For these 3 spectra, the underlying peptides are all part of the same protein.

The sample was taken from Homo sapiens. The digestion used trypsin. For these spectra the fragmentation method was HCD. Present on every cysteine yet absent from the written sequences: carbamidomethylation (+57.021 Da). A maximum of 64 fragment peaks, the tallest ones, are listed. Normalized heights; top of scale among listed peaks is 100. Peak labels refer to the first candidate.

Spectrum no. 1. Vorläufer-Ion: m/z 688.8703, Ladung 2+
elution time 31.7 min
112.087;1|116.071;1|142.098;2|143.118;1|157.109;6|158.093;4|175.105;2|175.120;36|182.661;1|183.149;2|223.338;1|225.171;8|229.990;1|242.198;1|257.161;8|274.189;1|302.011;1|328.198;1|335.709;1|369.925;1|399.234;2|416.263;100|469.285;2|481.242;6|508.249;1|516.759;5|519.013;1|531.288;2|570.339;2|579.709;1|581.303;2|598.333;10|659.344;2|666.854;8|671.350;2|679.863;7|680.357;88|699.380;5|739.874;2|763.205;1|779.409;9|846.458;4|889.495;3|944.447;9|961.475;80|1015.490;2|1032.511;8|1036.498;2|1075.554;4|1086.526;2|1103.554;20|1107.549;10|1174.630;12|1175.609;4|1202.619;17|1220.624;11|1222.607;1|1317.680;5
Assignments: 175.120 is y1; 274.189 is y2; 416.263 is y4; 531.288 is y5; 779.409 is y7; 1036.498 is y9; 1107.549 is y10; 1220.624 is y11; 469.285 is b4; 598.333 is b5; 699.380 is b6; 846.458 is b7; 961.475 is b8; 481.242 is b8^2; 1032.511 is b9; 516.759 is b9^2; 1103.554 is b10; 1202.619 is b11; 157.109 is y1-H2O; 158.093 is y1-NH3; 257.161 is y2-NH3; 328.198 is y3-NH3; 399.234 is y4-NH3; 581.303 is b5-NH3; 944.447 is b8-NH3; 1015.490 is b9-NH3; 508.249 is b9-NH3^2; 1086.526 is b10-NH3; 242.198 is a2; 570.339 is a5; 1075.554 is a10; 1174.630 is a11; 679.863 is p-H2O^2; 680.357 is p-NH3^2; 112.087 is imm R-NH3
Possible peptides:
  RIAQETFDAAVR	0.99

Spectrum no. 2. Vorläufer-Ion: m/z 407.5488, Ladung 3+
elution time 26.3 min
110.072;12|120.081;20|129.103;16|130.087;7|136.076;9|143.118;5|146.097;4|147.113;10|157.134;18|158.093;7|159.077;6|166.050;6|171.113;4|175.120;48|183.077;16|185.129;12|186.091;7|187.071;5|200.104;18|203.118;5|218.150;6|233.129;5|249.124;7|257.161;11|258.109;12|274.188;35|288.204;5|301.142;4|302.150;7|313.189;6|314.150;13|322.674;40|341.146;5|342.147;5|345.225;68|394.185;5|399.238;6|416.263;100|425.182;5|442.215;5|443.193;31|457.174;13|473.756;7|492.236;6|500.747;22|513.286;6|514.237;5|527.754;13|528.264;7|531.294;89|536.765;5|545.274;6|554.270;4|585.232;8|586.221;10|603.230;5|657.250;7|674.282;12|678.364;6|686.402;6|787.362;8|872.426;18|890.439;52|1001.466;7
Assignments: 175.120 is y1; 274.188 is y2; 345.225 is y3; 416.263 is y4; 531.294 is y5; 678.364 is y6; 554.270 is y10^2; 185.129 is b2; 313.189 is b3; 158.093 is y1-NH3; 257.161 is y2-NH3; 399.238 is y4-NH3; 513.286 is y5-H2O; 890.439 is y8-H2O; 545.274 is y10-H2O^2; 787.362 is b7-H2O; 157.134 is a2; 143.118 is internal-AV-CO; 159.077 is internal-DA-CO; 171.113 is internal-AV; 187.071 is internal-DA; 200.104 is internal-AQ; 249.124 is internal-TF; 258.109 is internal-QE; 120.081 is imm F
Possible peptides:
  IAQETFDAAVR	0.99

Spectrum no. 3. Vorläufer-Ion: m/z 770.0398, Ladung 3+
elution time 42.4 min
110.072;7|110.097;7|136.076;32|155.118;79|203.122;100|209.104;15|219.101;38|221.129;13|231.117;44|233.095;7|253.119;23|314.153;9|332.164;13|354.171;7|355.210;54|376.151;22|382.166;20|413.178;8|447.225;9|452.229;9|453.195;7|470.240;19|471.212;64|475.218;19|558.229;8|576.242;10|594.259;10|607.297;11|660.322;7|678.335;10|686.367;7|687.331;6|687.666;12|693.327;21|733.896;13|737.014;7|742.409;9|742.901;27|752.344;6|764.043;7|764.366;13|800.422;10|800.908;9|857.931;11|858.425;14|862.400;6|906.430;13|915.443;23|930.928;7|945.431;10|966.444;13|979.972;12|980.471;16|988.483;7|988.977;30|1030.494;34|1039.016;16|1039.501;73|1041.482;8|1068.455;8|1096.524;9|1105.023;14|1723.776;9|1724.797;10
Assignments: 355.210 is y3; 470.240 is y4; 607.297 is y5; 678.335 is y6; 686.367 is y12^2; 742.901 is y13^2; 800.422 is y14^2; 857.931 is y15^2; 915.443 is y16^2; 988.977 is y17^2; 1039.501 is y18^2; 1105.023 is y19^2; 737.014 is y19^3; 231.117 is b2; 332.164 is b3; 594.259 is b5; 452.229 is y4-H2O; 906.430 is y16-H2O^2; 979.972 is y17-H2O^2; 980.471 is y17-NH3^2; 1030.494 is y18-H2O^2; 1096.524 is y19-NH3^2; 314.153 is b3-H2O; 576.242 is b5-H2O; 203.122 is a2; 764.043 is p-H2O^3; 764.366 is p-NH3^3; 209.104 is internal-HA; 233.095 is internal-MT; 110.072 is imm H; 858.425 is y15^2 iso1
Possible peptides:
  VMTFDDDIRVPFGHAHN[Deamidated]HAK	0.99

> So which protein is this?
Armadillo repeat-containing protein 6 (ARMC6, Q6NXE6).

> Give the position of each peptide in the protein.
RIAQETFDAAVR (30-41), IAQETFDAAVR (31-41), VMTFDDDIRVPFGHAHNHAK (248-267).

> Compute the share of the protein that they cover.
That is 32 of 501 residues, so 6%.